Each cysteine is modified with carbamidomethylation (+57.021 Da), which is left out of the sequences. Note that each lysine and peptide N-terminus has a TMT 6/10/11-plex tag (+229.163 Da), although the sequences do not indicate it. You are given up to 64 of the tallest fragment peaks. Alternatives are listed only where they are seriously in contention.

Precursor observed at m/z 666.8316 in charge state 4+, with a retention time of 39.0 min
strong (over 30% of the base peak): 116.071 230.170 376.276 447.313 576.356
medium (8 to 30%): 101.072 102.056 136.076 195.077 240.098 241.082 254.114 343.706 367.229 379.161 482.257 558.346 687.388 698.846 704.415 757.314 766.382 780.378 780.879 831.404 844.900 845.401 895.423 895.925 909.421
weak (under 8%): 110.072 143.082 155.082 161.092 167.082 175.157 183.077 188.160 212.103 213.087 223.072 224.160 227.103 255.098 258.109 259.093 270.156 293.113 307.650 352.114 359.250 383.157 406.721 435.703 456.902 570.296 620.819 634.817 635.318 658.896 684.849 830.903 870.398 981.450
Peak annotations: -
Leading candidate: no peptide assigned
Observed mass: 2663.297 Da

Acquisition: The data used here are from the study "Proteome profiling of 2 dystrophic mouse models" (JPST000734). The sample analysed here came from Mus musculus. Recorded for this sample: strain: C57BL/6 background; material: tibialis anterior muscle; health: mixed: healthy and Duchenne muscular dystrophy models; time: 16 weeks of age; multiplexed genotypes: wild type, mdx, mdx52 (3 mice each); fraction: IEF fraction 40. Proteolysis was carried out with trypsin. Fragmentation: HCD; instrument: Q Exactive.